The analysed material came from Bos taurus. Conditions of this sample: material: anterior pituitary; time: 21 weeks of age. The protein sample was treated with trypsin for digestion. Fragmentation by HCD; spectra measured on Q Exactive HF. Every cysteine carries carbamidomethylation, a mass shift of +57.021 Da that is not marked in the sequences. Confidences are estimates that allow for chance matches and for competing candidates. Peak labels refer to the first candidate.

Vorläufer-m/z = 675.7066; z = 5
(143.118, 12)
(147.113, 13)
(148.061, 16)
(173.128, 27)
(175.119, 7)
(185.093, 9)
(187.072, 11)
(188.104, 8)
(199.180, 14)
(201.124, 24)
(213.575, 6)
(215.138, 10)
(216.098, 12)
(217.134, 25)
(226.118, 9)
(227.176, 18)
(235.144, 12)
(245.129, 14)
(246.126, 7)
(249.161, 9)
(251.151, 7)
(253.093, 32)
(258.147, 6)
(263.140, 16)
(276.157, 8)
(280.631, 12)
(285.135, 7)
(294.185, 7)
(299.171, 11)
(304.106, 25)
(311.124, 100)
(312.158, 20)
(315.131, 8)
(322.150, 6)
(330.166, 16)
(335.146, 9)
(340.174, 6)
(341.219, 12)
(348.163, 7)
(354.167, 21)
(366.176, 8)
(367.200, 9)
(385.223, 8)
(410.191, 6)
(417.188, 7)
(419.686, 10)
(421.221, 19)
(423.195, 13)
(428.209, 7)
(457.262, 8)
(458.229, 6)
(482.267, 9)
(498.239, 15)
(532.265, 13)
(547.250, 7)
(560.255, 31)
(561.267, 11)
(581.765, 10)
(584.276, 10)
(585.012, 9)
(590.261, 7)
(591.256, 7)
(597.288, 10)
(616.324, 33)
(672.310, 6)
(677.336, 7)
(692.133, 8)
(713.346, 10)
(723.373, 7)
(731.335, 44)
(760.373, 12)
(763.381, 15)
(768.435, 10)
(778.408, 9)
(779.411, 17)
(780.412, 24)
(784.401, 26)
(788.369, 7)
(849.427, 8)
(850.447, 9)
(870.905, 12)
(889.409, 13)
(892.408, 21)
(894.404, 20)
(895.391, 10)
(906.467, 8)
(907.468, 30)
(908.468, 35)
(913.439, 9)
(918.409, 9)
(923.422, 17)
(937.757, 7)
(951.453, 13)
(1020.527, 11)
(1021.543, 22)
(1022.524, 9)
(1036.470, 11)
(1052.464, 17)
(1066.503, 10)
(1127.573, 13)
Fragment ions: 148.061 y1 | 311.124 y2 | 410.191 y3 | 547.250 y4 | 731.335 y6 | 894.404 y7 | 253.093 b2 | 366.176 b3 | 423.195 b4 | 560.255 b5 | 280.631 b5^2 | 354.167 b6^2 | 419.686 b7^2 | 951.453 b8 | 348.163 b3-18 | 532.265 a5 | 322.150 int PSH | 421.221 int PSHV
Leading candidate: HDLGHFMLHCLTTDKYDGHTTYPSHVYE (90%)
Mods: only the fixed ones | Share of listed intensity explained: 27% | Protein: Flavin reductase (NADPH) (BLVRB, P52556) | Position in protein: 179-206 | Organism: Bos taurus | Order taken from the database: H1-D2, H9-T21, P23-S24